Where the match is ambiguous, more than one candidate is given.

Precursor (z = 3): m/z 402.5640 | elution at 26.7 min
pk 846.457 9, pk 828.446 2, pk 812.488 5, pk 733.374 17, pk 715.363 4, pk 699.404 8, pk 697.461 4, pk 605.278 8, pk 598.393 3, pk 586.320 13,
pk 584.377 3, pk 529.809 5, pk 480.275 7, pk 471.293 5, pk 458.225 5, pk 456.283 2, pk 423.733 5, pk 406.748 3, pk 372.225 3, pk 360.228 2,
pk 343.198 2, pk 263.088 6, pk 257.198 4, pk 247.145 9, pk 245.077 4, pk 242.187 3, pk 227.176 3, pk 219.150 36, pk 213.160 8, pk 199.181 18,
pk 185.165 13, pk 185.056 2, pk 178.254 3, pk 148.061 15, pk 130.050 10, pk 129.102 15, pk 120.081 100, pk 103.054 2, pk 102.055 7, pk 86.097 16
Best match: FVLIKKDVDE, probability 0.99
Mods: none; Elemental formula: C56H92N12O17; Precursor mass error: -0.1 ppm; Backbone bonds with an ion: 6 of 9; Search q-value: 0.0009; Protein match: Keratin, type II cytoskeletal 8 (KRT8, P05787); Protein positions: 193-202; Protein's organism: Homo sapiens; Observed mass: 1204.670 Da; Residues whose order the peaks leave open: F1-V2, K6-V8
Peaks accounted for:
pk 846.457 9 [y7], pk 828.446 2 [y7-18], pk 812.488 5 [n/a], pk 733.374 17 [y6], pk 715.363 4 [y6-18], pk 699.404 8 [n/a], pk 697.461 4 [n/a], pk 605.278 8 [y5], pk 598.393 3 [n/a], pk 586.320 13 [n/a],
pk 584.377 3 [b5-17], pk 529.809 5 [n/a], pk 480.275 7 [y8^2+], pk 471.293 5 [int KKDV], pk 458.225 5 [int KDVD], pk 456.283 2 [n/a], pk 423.733 5 [y7^2+], pk 406.748 3 [n/a], pk 372.225 3 [int KKD], pk 360.228 2 [b3],
pk 343.198 2 [int KDV], pk 263.088 6 [y2], pk 257.198 4 [int KK], pk 247.145 9 [b2], pk 245.077 4 [y2-18], pk 242.187 3 [int IK], pk 227.176 3 [int LI], pk 219.150 36 [a2], pk 213.160 8 [int VL], pk 199.181 18 [int LI-28],
pk 185.165 13 [int VL-28], pk 185.056 2 [n/a], pk 178.254 3 [n/a], pk 148.061 15 [y1], pk 130.050 10 [y1-18], pk 129.102 15 [n/a], pk 120.081 100 [imm F], pk 103.054 2 [n/a], pk 102.055 7 [imm E], pk 86.097 16 [imm L/I]

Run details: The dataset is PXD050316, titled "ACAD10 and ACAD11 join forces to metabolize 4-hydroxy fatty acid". The origin of the sample is Homo sapiens. Sample conditions: material: cell lysate affinity pull-down; extract: anti-HA pull-down. The protein sample was treated with Glu-C for digestion. Spectra were acquired by HCD fragmentation; the instrument was Orbitrap Fusion Lumos.